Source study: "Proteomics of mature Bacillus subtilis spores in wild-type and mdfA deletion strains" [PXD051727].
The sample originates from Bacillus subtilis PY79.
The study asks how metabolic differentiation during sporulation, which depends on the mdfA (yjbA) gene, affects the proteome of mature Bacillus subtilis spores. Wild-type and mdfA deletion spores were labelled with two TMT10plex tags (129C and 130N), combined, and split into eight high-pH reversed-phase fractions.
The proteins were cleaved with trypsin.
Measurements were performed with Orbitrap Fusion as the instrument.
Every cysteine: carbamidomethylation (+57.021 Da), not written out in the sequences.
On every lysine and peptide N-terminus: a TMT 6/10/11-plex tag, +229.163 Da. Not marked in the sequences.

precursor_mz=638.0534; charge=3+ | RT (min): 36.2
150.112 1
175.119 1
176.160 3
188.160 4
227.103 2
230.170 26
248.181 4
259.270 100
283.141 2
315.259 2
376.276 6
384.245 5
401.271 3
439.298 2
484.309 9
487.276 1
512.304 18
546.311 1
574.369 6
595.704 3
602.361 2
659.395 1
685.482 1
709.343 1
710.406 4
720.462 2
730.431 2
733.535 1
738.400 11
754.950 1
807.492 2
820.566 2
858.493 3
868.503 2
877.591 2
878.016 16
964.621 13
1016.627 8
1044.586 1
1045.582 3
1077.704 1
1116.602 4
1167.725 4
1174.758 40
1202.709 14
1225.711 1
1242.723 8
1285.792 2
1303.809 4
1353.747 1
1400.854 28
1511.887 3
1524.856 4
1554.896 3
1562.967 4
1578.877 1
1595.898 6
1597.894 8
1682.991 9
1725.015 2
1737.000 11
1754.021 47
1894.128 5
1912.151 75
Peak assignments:
  230.170 tag ion
  283.141 GQP internal
  376.276 y1
  384.245 b2
  439.298 y4++
  484.309 a3
  512.304 b3
  710.406 a5
  733.535 y2
  738.400 b5
  820.566 y3
  877.591 y4
  964.621 y5
  1077.704 y6
  1174.758 y7
  1285.792 y8-H2O
  1303.809 y8
  1400.854 y9
  1511.887 y10-NH3
  1912.151 p
Proposed sequence: PGQPEPLSGSKK
P(correct): 0.99
Also possible: none
Molecular formula: C77[13C]12H149N18[15N]3O24
Monoisotopic mass: 1911.1398 Da
Error: -0.7 ppm
Share of listed intensity explained: 45%
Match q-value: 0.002
Measured neutral mass: 1911.138 Da
Specificity: one end was not made by the enzyme